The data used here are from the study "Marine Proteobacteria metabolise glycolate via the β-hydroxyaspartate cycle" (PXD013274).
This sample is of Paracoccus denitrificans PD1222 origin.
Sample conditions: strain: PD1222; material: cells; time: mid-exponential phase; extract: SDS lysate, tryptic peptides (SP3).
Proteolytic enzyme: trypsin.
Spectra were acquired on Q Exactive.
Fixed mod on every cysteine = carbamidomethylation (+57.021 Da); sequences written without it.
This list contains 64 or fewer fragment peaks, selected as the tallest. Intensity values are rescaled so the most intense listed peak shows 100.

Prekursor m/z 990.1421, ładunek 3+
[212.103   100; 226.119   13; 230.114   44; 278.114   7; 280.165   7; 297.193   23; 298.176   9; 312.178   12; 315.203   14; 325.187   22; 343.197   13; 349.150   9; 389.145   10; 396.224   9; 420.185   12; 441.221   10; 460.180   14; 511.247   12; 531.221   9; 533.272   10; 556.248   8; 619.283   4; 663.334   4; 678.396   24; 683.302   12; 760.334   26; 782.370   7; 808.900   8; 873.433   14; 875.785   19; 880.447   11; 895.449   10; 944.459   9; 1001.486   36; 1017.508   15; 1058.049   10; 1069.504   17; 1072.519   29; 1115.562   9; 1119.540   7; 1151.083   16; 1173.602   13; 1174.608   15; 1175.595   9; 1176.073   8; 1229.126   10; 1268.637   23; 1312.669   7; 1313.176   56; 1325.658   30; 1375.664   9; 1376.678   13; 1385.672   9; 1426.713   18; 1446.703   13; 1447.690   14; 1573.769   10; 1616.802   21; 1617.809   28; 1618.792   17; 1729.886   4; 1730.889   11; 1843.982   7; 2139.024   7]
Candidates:
- AQGGYAALVSGGFTDFTGPVAGALGFDEHR	90%
PTMs: none
Elemental formula: C133H194N36O42
Calculated monoisotopic mass: 2967.4151 Da
Precursor error: -3.6 ppm
Share of listed intensity explained: 32%
Bonds covered: 14 of 29
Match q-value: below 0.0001
Annotation: y2 (312.178) | y3 (441.221) | y4 (556.248) | y6 (760.334) | y7 (873.433) | y8 (944.459) | y9 (1001.486) | y10 (1072.519) | y12 (1268.637) | y13 (1325.658) | y13^2 (663.334) | y14 (1426.713) | y15 (1573.769) | y21^2 (1069.504) | b7 (619.283) | b5-NH3 (460.180) | b6-NH3 (531.221) | int GGY (278.114) | int GPVA (325.187) | int GGYA (349.150) | int PVAGA (396.224)